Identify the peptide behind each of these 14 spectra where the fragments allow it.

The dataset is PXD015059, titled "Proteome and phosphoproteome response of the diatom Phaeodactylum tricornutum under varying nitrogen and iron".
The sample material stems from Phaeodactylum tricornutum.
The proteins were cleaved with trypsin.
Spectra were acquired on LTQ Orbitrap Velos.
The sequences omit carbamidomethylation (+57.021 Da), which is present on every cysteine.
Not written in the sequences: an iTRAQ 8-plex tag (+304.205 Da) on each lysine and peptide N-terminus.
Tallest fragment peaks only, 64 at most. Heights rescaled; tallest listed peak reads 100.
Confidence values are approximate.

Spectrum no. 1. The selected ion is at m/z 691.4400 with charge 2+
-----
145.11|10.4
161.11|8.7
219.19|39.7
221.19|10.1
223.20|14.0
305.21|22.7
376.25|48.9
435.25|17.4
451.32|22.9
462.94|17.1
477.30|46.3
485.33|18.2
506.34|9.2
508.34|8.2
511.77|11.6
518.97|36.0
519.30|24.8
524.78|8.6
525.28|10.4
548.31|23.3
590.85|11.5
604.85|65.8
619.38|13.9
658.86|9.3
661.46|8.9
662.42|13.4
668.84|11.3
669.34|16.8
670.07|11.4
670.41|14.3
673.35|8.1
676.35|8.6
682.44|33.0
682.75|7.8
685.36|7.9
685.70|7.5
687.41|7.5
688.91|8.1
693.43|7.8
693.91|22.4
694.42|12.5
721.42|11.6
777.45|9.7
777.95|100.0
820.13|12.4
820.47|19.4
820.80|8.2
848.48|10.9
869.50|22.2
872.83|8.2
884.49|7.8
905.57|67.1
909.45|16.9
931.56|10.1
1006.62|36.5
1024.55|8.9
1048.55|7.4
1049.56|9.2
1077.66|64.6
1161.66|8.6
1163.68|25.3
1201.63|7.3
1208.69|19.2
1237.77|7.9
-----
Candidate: ATPFPLK [0.35]
Explained peaks: 376.25 (b1) | 451.32 (y1) | 477.30 (b2) | 661.46 (y3) | 682.44 (precursor-H2O²⁺) | 693.43 (a4) | 721.42 (b4) | 905.57 (y5) | 931.56 (b6) | 1006.62 (y6)

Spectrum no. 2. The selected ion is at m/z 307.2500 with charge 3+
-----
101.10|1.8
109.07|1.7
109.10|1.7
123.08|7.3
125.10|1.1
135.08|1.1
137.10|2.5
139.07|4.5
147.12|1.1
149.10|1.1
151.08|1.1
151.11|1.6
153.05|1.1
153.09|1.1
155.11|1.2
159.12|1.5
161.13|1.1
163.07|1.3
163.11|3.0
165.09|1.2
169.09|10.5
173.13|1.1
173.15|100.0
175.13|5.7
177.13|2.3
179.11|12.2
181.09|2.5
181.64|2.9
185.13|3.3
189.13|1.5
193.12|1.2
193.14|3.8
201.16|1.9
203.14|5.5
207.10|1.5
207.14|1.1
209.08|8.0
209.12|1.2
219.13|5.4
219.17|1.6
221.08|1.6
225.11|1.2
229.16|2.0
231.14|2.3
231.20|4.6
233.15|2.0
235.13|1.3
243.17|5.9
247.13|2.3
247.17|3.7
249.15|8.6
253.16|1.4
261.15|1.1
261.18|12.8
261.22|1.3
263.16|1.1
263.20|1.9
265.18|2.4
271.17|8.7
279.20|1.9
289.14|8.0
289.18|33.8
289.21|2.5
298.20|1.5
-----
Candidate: unidentified

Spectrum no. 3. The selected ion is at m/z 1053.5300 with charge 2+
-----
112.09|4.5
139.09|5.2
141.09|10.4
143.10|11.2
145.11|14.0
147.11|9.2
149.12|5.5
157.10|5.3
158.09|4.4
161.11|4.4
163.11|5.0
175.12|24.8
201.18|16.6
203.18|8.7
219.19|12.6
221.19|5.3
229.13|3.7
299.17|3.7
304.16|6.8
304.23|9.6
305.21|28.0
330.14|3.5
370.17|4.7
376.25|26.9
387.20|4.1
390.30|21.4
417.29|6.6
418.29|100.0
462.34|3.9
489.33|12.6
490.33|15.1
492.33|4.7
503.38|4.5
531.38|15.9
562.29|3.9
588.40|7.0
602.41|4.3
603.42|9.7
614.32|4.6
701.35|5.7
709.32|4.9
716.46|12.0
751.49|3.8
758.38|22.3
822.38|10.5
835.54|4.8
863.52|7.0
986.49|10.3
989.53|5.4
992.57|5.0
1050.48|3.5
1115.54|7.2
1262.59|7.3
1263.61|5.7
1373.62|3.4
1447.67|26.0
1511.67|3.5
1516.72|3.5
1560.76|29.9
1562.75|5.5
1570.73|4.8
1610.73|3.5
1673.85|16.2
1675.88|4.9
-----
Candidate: IIGQFETTM(+15.99)SNLM(+15.99)ER [0.90]
Elemental formula: C82[13C]7H148N23[15N]O30S2; Bond coverage: 8 of 14; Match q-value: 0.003; From protein: C2 domain-containing protein (PTTT1_LOCUS14182, A0A8J9SZX3); Stretches of unproven order: T7-M13
Explained peaks: 112.09 (imm R-NH3) | 158.09 (y1-NH3) | 175.12 (y1) | 299.17 (int IGQ) | 304.16 (y2) | 305.21 (cleaved tag) | 387.20 (y3-CH4SO) | 390.30 (a1) | 418.29 (b1) | 503.38 (a2) | 531.38 (b2) | 588.40 (b3) | 614.32 (y5-CH4SO) | 701.35 (y6-CH4SO) | 716.46 (b4) | 863.52 (b5) | 992.57 (b6) | 1050.48 (y9-CH4SO) | 1511.67 (y13-CH4SO)

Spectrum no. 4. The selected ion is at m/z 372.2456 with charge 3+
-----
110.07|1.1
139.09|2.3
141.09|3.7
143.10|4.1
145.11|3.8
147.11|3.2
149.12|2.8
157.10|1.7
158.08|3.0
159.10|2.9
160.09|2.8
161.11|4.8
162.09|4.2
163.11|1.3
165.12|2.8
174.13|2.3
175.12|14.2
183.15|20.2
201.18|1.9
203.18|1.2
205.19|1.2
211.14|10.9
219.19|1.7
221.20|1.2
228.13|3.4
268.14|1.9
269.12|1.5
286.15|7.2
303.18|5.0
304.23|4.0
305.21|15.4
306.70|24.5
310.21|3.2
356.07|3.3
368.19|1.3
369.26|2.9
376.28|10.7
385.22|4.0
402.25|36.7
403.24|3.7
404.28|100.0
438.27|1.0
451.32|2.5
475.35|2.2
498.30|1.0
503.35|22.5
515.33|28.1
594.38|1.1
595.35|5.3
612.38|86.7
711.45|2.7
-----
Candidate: VVPIVQR [0.95]
Elemental formula: C44[13C]7H91N14[15N]O12; Bond coverage: 6 of 6; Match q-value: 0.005; From protein: Uncharacterized protein (PHATRDRAFT_49264, B7GA13); Stretches of unproven order: none
Explained peaks: 175.12 (y1) | 183.15 (int PI-CO) | 211.14 (int PI) | 228.13 (int VQ) | 286.15 (y2-NH3) | 303.18 (y2) | 306.70 (y5²⁺) | 310.21 (int VPI) | 376.28 (a1) | 385.22 (y3-NH3) | 402.25 (y3) | 404.28 (b1) | 438.27 (int PIVQ) | 475.35 (a2) | 498.30 (y4-NH3) | 503.35 (b2) | 515.33 (y4) | 595.35 (y5-NH3) | 612.38 (y5) | 711.45 (y6)

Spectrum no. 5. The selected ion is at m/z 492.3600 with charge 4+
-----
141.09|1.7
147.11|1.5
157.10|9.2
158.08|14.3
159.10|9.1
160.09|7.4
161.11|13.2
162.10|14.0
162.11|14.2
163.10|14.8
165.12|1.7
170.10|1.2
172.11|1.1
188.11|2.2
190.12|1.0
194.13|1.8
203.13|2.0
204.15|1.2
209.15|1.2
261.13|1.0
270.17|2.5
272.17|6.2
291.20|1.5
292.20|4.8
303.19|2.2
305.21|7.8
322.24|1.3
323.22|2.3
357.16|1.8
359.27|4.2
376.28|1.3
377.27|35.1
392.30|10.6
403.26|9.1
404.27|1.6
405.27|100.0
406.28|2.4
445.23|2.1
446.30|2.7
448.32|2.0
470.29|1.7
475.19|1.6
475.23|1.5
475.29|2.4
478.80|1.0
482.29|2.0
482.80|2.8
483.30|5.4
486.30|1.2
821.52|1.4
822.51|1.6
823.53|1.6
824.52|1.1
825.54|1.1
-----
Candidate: no reliable match

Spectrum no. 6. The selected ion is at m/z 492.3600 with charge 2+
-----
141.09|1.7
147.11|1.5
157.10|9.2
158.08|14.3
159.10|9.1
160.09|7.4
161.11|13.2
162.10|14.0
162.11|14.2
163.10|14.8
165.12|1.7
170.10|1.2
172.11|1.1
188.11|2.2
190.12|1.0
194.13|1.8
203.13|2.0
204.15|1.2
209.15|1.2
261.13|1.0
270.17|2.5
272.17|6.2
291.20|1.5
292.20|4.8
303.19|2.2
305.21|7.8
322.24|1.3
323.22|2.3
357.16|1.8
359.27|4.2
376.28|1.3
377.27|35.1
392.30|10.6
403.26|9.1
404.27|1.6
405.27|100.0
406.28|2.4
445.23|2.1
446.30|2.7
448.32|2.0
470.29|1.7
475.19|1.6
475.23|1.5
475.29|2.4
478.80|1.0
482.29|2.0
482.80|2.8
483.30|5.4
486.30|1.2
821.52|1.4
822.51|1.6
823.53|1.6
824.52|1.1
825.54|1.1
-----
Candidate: none found

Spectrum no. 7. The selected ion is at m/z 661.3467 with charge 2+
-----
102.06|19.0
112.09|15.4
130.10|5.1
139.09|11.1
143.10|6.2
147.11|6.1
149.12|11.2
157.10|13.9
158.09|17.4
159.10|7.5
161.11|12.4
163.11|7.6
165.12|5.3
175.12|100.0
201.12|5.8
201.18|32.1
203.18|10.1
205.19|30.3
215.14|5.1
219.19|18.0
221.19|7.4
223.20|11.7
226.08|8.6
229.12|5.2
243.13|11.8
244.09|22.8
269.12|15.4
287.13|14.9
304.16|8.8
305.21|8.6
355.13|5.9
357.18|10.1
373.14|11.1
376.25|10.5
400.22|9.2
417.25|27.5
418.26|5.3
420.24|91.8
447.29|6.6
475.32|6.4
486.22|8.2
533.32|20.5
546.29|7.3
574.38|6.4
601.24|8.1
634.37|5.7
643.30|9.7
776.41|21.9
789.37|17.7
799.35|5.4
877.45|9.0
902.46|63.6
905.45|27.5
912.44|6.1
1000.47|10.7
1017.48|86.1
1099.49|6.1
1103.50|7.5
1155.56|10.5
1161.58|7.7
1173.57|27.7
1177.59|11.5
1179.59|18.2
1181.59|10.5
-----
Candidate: DIENELER [0.90]
Elemental formula: C48[13C]7H92N15[15N]O21; Bond coverage: 6 of 7; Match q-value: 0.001; From protein: 60S ribosomal protein L3 (PHATR_13361, B5Y405); Stretches of unproven order: E3-N4
Explained peaks: 102.06 (imm E) | 112.09 (imm R-NH3) | 158.09 (y1-NH3) | 175.12 (y1) | 215.14 (int IE-CO) | 226.08 (int EN-H2O) | 243.13 (int IE) | 244.09 (int EN) | 287.13 (y2-NH3) | 304.16 (y2) | 305.21 (cleaved tag) | 355.13 (int ENE-H2O) | 357.18 (int IEN) | 373.14 (int ENE) | 400.22 (y3-NH3) | 417.25 (y3) | 420.24 (b1) | 486.22 (int IENE) | 533.32 (b2) | 546.29 (y4) | 634.37 (a3) | 643.30 (y5-NH3) | 776.41 (b4) | 789.37 (y6) | 877.45 (a5) | 902.46 (y7) | 905.45 (b5)

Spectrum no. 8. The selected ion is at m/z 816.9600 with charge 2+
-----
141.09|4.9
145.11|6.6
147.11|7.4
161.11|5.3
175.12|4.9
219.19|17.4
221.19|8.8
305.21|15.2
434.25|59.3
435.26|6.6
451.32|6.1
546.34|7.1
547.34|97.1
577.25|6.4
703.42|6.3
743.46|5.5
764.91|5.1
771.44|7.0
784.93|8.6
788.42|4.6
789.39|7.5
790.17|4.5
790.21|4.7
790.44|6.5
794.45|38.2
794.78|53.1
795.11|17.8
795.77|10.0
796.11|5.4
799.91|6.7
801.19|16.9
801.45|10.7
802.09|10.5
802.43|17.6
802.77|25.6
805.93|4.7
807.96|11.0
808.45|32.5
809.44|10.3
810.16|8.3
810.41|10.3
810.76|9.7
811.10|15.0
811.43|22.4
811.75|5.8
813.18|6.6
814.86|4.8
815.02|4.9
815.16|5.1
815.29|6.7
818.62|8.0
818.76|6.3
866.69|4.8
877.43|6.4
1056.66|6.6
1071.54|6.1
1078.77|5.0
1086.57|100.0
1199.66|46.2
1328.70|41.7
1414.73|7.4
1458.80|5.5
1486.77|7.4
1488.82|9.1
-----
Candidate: ELPVTLVCAGNR [0.40]
Explained peaks: 175.12 (y1) | 434.25 (b1) | 547.34 (b2) | 577.25 (y5) | 743.46 (b4) | 789.39 (y7) | 807.96 (precursor-H2O²⁺) | 808.45 (precursor-NH3²⁺) | 1056.66 (b7) | 1086.57 (y10) | 1199.66 (y11) | 1458.80 (b11)

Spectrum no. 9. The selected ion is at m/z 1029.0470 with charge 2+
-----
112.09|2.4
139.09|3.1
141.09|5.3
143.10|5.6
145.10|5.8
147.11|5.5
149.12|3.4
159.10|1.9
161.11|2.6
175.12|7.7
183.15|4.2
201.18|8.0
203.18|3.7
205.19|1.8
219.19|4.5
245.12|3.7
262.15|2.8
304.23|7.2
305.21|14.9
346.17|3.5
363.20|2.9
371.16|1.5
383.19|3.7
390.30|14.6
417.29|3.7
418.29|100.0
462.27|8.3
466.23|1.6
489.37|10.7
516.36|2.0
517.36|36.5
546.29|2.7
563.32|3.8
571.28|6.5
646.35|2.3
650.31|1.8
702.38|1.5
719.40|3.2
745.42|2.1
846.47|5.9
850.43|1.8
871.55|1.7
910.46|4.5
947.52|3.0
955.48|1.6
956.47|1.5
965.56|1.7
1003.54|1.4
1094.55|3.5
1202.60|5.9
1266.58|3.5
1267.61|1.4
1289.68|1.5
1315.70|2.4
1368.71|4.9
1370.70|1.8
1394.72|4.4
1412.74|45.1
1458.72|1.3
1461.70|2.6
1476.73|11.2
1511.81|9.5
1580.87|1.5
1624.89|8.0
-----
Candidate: LVPIGDM(+15.99)TTVM(+15.99)TVTSR [0.95]
Elemental formula: C80[13C]7H153N22[15N]O29S2; Bond coverage: 8 of 15; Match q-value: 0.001; From protein: Transcription elongation factor SPT5 (PHATRDRAFT_47388, B7G376); Stretches of unproven order: P3-T8, T9-M11
Explained peaks: 112.09 (imm R-NH3) | 175.12 (y1) | 245.12 (y2-NH3) | 262.15 (y2) | 305.21 (cleaved tag) | 346.17 (y3-NH3) | 363.20 (y3) | 383.19 (int PIGD) | 390.30 (a1) | 418.29 (b1) | 462.27 (y4) | 489.37 (a2) | 517.36 (b2) | 546.29 (y5-NH3) | 563.32 (y5) | 646.35 (y6-CH4SO) | 745.42 (y7-CH4SO) | 846.47 (y8-CH4SO) | 910.46 (y8) | 947.52 (y9-CH4SO) | 1094.55 (y10-CH4SO) | 1476.73 (y14-CH4SO)

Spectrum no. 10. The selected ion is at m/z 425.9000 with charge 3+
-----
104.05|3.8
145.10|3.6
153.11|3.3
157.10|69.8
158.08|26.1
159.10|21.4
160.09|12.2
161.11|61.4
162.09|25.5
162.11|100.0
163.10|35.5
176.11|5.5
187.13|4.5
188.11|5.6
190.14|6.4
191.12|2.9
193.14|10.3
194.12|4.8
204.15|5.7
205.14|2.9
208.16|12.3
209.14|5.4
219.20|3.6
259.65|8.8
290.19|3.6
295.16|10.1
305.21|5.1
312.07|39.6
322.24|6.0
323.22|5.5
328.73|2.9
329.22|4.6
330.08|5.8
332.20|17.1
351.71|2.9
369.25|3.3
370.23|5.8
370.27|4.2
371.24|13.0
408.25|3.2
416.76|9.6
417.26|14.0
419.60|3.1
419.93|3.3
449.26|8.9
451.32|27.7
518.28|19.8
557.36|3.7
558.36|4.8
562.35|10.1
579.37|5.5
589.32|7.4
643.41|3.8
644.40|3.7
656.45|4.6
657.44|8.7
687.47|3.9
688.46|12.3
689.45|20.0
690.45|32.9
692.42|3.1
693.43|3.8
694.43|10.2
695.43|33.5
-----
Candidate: unassigned

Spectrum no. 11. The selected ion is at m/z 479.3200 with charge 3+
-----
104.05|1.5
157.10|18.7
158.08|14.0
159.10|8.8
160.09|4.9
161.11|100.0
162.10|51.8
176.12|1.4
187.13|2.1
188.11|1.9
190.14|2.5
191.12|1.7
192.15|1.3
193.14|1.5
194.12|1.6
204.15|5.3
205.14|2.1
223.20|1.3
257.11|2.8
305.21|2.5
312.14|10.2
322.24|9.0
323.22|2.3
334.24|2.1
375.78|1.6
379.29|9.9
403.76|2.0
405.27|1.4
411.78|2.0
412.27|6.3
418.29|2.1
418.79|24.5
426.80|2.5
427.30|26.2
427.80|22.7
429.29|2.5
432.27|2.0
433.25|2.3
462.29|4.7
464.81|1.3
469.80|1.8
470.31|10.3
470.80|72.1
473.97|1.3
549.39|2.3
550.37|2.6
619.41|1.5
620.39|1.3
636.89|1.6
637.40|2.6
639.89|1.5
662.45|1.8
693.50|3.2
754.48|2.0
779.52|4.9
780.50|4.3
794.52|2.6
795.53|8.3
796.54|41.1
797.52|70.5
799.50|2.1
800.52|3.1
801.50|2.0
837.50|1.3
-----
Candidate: unknown

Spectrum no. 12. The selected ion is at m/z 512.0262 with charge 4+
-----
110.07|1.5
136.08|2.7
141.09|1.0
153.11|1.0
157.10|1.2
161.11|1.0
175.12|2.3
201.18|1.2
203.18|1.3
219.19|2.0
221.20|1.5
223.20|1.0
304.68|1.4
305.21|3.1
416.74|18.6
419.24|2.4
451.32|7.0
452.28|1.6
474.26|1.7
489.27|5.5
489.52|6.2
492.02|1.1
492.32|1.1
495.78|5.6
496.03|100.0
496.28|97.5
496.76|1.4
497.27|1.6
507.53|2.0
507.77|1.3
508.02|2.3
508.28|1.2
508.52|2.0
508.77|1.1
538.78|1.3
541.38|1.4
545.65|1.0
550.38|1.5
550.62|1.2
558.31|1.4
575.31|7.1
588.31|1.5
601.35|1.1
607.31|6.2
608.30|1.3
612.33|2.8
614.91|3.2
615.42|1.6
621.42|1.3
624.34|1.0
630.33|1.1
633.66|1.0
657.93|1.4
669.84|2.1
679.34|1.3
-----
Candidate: M(+15.99)RVYVEDGSLRPFR [0.98]
Elemental formula: C83[13C]7H145N26[15N]O25S; Bond coverage: 10 of 13; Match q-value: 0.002; Stretches of unproven order: M1-R2, G8-S9, L10-R11
Explained peaks: 136.08 (imm Y) | 175.12 (y1) | 304.68 (b2²⁺) | 416.74 (y7²⁺) | 419.24 (y3) | 474.26 (y8²⁺) | 496.03 (precursor-CH4SO⁴⁺) | 496.28 (precursor-CH4SO⁴⁺ M+1) | 507.53 (precursor-H2O⁴⁺) | 507.77 (precursor-NH3⁴⁺) | 508.02 (precursor-NH3⁴⁺ M+1) | 538.78 (y9²⁺) | 558.31 (y4-NH3) | 575.31 (b12³⁺) | 588.31 (y10²⁺) | 607.31 (b7²⁺) | 624.34 (b13³⁺) | 669.84 (y11²⁺) | 679.34 (b9²⁺)

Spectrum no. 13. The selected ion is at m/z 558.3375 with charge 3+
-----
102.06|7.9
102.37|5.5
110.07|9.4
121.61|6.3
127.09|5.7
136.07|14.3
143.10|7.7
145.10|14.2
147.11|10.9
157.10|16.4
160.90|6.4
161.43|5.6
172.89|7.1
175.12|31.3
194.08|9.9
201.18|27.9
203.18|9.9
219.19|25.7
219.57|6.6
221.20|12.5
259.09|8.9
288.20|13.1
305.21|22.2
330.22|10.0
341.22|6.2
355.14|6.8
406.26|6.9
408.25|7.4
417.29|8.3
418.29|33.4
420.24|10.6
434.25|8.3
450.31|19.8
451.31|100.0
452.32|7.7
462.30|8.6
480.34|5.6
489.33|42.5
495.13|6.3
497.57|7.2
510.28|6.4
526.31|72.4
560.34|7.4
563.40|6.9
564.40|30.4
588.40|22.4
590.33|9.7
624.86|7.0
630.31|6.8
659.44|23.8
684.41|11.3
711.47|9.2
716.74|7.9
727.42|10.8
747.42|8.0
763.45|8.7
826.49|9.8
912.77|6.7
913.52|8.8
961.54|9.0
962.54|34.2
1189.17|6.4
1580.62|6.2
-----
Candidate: LAVATSDFIK [0.99]
Elemental formula: C63[13C]14H129N17[15N]2O21; Bond coverage: 9 of 9; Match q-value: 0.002; From protein: arginine--tRNA ligase (PHATRDRAFT_bd552, B7S469); Stretches of unproven order: none
Explained peaks: 305.21 (cleaved tag) | 418.29 (b1) | 451.31 (y1) | 489.33 (b2) | 564.40 (y2) | 588.40 (b3) | 659.44 (b4) | 711.47 (y3) | 826.49 (y4) | 913.52 (y5) | 962.54 (b7)

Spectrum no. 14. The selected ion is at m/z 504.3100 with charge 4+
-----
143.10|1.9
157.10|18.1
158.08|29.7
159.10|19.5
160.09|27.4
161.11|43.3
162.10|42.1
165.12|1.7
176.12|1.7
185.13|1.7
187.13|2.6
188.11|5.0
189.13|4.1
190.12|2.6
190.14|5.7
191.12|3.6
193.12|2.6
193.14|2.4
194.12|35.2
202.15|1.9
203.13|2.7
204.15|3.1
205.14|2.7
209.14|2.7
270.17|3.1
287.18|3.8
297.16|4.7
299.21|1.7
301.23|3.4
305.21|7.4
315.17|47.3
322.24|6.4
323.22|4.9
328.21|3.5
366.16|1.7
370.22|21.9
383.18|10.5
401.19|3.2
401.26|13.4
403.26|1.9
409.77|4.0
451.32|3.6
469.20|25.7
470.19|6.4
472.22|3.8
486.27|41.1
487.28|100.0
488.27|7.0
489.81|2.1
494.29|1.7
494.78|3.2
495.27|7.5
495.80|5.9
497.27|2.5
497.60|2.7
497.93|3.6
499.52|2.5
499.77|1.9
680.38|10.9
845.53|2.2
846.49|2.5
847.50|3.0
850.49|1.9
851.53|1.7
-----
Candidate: no peptide assigned